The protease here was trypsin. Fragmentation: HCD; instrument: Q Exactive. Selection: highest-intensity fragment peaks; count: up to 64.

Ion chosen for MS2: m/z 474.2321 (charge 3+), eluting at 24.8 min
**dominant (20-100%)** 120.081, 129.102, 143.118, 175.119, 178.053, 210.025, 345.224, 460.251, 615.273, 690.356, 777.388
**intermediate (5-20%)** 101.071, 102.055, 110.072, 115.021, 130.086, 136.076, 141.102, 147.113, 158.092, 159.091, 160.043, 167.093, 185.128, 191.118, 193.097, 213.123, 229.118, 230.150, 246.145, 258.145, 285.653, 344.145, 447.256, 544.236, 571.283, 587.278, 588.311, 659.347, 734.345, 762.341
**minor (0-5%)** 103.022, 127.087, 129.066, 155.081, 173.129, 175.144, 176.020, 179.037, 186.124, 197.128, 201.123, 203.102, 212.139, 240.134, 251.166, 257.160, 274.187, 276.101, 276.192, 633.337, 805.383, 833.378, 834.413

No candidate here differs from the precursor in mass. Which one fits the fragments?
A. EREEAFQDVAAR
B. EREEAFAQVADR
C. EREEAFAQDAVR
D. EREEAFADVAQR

Option C, EREEAFAQDAVR. b and y ions with a match: 5 for A, 8 for B, 10 for C and 7 for D.

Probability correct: 0.99
Annotation:
| m/z | ion |
|---|---|
| 101.071 | Imm-Q |
| 102.055 | a1 |
| 120.081 | Imm-F |
| 158.092 | y1-17 |
| 175.119 | y1 |
| 257.160 | y2-17 |
| 274.187 | y2 |
| 285.653 | y5-18^2 |
| 345.224 | y3 |
| 460.251 | y4 |
| 544.236 | b4 |
| 571.283 | y5-17 |
| 587.278 | a5 |
| 588.311 | y5 |
| 615.273 | b5 |
| 659.347 | y6 |
| 734.345 | a6 |
| 762.341 | b6 |
| 805.383 | a7 |
| 833.378 | b7 |